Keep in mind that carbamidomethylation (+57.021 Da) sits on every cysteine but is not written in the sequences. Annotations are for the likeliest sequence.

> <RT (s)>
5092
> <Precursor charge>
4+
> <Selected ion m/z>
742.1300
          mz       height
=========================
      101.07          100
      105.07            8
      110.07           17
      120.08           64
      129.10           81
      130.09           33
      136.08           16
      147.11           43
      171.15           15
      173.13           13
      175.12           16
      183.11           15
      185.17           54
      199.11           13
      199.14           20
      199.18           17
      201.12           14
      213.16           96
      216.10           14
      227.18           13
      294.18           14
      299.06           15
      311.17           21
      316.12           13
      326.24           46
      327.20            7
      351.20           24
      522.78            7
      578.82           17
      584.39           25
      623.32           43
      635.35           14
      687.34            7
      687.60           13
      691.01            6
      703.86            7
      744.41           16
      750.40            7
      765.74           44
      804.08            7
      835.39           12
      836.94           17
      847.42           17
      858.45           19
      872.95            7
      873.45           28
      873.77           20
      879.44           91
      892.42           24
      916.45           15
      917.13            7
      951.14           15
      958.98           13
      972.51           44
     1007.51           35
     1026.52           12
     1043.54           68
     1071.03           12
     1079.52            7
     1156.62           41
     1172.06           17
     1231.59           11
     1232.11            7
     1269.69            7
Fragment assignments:
m/z 147.11: y1+
m/z 294.18: y2+
m/z 351.20: y3+
m/z 623.32: y6+
m/z 835.39: y8+
m/z 892.42: y9+
m/z 750.40: y14++
m/z 765.74: y21+++
m/z 804.08: y22+++
m/z 879.44: y24+++
m/z 951.14: y26+++
m/z 201.12: b2+
m/z 129.10: y1-H2O+
m/z 130.09: y1-NH3+
m/z 183.11: b2-H2O+
m/z 311.17: b3-H2O+
m/z 173.13: a2+
m/z 327.20: int NVI
m/z 101.07: imm. Q
m/z 120.08: imm. F
Best match: ISQPEDSRQPNNVIRQPLGPDGSQGFK picked at isotope +1 (high, 85%)
Modifications: none | Monoisotopic mass: 2963.4849 Da | Taxon: Homo sapiens | Residues whose order the peaks leave open: P4-E5, S7-V13, I14-L18, P20-D21, G22-Q24

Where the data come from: Biological source: Homo sapiens. Cytoplasmic protein fraction of PBMCs, tryptic digestion, shotgun LC-MS/MS on a Q Exactive. Conditions of this sample: material: peripheral blood mononuclear cells; treatment: inflammatory stimulation; extract: cytoplasmic protein fraction; method: Q Exactive, shotgun LC-MS/MS. The digestion used trypsin. The peptide ions were fragmented by HCD.